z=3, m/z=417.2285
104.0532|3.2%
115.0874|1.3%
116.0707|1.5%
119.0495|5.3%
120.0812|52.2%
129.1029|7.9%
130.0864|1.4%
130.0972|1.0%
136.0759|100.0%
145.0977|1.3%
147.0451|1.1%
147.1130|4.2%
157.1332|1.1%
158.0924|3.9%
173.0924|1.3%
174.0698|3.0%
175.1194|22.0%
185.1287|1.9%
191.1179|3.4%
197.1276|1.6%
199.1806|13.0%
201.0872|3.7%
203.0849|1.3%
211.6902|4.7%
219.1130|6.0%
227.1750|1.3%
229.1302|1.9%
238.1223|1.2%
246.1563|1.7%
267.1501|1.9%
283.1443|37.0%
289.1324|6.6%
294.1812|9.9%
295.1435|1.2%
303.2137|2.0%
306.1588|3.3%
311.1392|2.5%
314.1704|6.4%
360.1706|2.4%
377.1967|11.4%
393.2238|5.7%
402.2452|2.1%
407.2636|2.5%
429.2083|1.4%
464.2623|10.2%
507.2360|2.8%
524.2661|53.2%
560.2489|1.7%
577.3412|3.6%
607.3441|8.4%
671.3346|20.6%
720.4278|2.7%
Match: NKADMLLAFAR [secure, 99%]
Modifications: none
Chemical formula: C55H92N16O15S
Monoisotopic mass: 1248.6649 Da
Precursor error: -1.0 ppm
Share of listed intensity explained: 24%
Bonds covered: 7 of 10
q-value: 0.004
Protein match: Putative adenine deaminase YerA (yerA, O34909)
Residues: 476-486
Species: Bacillus subtilis
Measured neutral mass: 1248.664 Da
Fragment annotation:
ion	m/z
y1 +R	175.1194
y2 +A	246.1563
y3 +F	393.2238
y4 +A	464.2623
y5 +L	577.3412
b4	429.2083
b5 +M	560.2489
y1-17	158.0924
y2-17	229.1302
M immonium	104.0532
F immonium	120.0812

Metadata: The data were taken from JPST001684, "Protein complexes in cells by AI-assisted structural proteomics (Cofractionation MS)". The specimen is from Bacillus subtilis subsp. subtilis str. 168. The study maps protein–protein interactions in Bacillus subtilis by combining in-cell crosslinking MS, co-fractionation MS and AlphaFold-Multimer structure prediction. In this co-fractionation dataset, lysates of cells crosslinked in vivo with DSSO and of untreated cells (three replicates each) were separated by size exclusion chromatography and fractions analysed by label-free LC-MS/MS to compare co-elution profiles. The enzyme used for digestion was trypsin. Instrument: Q Exactive.